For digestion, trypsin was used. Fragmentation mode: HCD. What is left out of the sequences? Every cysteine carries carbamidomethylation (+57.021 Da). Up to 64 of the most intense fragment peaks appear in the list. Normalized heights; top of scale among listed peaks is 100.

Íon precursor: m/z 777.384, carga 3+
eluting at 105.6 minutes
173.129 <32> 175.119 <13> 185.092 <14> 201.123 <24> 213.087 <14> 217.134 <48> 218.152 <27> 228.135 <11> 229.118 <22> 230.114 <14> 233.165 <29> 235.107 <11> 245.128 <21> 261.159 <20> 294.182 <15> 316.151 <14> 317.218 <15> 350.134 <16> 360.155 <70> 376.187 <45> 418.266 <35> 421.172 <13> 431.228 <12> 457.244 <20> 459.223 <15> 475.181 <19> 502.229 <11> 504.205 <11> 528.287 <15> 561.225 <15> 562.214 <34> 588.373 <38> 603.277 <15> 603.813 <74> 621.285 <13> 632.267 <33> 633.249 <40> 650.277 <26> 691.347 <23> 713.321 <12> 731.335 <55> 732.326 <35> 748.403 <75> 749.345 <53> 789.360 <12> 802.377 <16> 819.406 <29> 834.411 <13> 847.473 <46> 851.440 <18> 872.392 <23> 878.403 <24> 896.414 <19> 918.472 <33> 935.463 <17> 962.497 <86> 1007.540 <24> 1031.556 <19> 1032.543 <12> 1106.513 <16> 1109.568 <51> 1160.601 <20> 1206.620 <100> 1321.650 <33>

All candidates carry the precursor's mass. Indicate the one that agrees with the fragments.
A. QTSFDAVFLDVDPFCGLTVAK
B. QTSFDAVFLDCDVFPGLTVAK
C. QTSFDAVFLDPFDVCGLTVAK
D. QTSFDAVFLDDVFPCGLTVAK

QTSFDAVFLDPFDVCGLTVAK, candidate C.

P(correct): 0.99
Assignments:
m/z 1206.620: y11
m/z 962.497: y9
m/z 748.403: y7
m/z 603.813: y11 2+
m/z 360.155: DPF internal
m/z 731.335: b7-H2O
m/z 749.345: b7
m/z 1109.568: y10
m/z 217.134: PF-CO internal
m/z 847.473: y8
m/z 376.187: FLD internal
m/z 633.249: b6-NH3
m/z 588.373: y6
m/z 732.326: b7-NH3
m/z 418.266: y4
m/z 562.214: b5-NH3
m/z 632.267: b6-H2O
m/z 1321.650: y12
m/z 233.165: FL-CO internal
m/z 218.152: y2
m/z 650.277: b6
m/z 878.403: b8-H2O
m/z 201.123: y2-NH3
m/z 229.118: LD internal
m/z 245.128: PF internal
m/z 261.159: FL internal
m/z 475.181: DPFD internal
m/z 896.414: b8
m/z 350.134: SFD internal
m/z 1106.513: b10-H2O
m/z 459.223: PFDV internal
m/z 561.225: b5-H2O
m/z 317.218: y3
m/z 230.114: b2
m/z 213.087: b2-NH3
m/z 421.172: SFDA internal
m/z 235.107: SF internal